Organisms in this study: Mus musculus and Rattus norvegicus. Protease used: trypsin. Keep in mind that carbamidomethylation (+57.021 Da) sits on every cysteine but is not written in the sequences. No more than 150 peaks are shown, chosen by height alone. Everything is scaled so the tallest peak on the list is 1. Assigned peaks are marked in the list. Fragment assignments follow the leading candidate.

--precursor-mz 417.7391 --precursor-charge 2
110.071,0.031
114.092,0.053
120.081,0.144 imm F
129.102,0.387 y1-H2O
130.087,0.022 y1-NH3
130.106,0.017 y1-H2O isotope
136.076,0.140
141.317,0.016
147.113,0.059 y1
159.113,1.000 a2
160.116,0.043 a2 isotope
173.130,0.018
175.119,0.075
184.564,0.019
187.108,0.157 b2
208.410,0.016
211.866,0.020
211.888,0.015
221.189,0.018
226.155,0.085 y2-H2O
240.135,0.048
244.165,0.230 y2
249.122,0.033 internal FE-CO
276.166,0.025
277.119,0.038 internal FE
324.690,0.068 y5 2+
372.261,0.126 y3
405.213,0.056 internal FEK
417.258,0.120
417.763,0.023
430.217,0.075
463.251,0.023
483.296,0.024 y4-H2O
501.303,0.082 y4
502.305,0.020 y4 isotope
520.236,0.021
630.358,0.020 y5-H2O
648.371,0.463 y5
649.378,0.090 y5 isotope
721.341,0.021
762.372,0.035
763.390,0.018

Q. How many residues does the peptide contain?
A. Peptide length = 7 residues.

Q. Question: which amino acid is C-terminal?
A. K (lysine).

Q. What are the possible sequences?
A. SVFEKPK
Assignment confidence: secure, 98%

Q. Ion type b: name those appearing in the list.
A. b2.

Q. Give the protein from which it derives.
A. T-cell immunomodulatory protein (Itfg1, Q99KW9, Mus musculus), residues 246 to 252 (shared; other genes: 1).

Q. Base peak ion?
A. The ion at m/z 159.113 is a2, corresponding to the first 2 residues (SV), charge 1+, minus CO.